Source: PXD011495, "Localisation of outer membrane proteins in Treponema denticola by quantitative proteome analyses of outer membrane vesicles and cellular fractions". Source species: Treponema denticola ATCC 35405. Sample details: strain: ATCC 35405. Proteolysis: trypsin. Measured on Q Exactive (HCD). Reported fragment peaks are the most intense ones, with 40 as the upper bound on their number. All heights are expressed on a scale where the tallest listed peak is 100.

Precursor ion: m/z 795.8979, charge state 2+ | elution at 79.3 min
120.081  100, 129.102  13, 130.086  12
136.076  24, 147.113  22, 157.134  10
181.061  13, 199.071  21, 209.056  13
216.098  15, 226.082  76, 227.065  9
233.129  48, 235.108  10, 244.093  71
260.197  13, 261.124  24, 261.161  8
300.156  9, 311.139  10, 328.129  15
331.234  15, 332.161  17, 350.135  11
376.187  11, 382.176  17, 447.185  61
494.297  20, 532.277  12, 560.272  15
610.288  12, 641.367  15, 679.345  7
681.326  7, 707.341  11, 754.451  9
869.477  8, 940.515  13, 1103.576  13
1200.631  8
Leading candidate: ENFPYADIFYAIK
Chance of being right: 0.99
Calculated monoisotopic mass: 1589.7766 Da | Bonds covered: 11 of 12 | Protein's organism: Treponema denticola | Measured neutral mass: 1589.781 Da | Order not fixed by the main ion series: E1-N2
Ions assigned: y1 at 147.113, y2 at 260.197, y3 at 331.234, y4 at 494.297, y5 at 641.367, y6 at 754.451, y7 at 869.477, y8 at 940.515, y9 at 1103.576, y10 at 1200.631, b2 at 244.093, y1-H2O at 129.102, y1-NH3 at 130.086, b2-H2O at 226.082, b2-NH3 at 227.065, a2 at 216.098, int(PY-CO) at 233.129, int(YA) at 235.108, int(PY) at 261.124, int(IF) at 261.161, int(ADI) at 300.156, int(FY) at 311.139, int(PYA) at 332.161, int(YAD) at 350.135, int(DIF) at 376.187, int(FYA) at 382.176, int(PYAD) at 447.185, int(PYADI) at 560.272, int(PYADIF) at 707.341, immonium F at 120.081, immonium Y at 136.076